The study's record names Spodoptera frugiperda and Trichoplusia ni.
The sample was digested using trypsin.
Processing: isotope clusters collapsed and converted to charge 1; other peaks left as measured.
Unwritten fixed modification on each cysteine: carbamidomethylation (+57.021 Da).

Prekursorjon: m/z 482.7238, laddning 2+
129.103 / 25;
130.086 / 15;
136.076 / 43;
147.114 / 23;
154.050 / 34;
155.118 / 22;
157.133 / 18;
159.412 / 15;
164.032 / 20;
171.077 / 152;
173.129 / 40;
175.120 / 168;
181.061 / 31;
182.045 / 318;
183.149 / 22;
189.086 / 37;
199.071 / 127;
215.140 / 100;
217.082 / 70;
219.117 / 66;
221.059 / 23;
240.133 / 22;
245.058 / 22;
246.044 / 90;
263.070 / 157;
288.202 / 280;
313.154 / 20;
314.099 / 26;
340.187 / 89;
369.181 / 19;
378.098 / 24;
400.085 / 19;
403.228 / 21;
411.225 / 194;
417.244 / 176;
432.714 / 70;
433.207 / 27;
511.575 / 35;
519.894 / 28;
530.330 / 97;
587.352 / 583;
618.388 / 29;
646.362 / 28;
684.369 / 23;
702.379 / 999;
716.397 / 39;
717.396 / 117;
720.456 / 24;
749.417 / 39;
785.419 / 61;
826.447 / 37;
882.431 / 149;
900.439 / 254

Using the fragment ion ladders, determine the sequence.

Neutral mass 963.433 Da (precursor m/z 482.7238, 2+).

y series, C-terminal residue first, counted from water plus a proton (19.018):
y1 175.120: +156.102 = R
y2 288.202: +113.082 = L/I
y3 417.244: +129.042 = E
y4 530.330: +113.086 = L/I
y5 587.352: +57.022 = G
y6 702.379: +115.027 = D
Delta mass, final y ion to intact peptide (MH+): 262.06 = a gap that may be D + M(+15.99), or M + M (this step gives no order)

From a start of one proton (1.007), the b ions read from the N-terminal end:
b2 263.070: +262.063 = a gap that may be D + M(+15.99), or M + M (this step gives no order)
b3 378.098: +115.028 = D

Putting the steps together: {262.063}DGLELR. This is not a full sequence. Each L may be isoleucine.

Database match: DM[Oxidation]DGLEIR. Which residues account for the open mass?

262.063 Da is DM[Oxidation], whose residues add up to 262.062.
Its calculated mass is 963.433 Da, and the precursor gives 963.433.

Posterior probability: 99%
Explained peaks:
175.120,y1+
288.202,y2+
417.244,y3+
530.330,y4+
587.352,y5+
702.379,y6+
263.070,b2+
378.098,b3+
684.369,y6-H2O+
785.419,y7-CH4SO+
199.071,b2-CH4SO+
245.058,b2-H2O+
314.099,b3-CH4SO+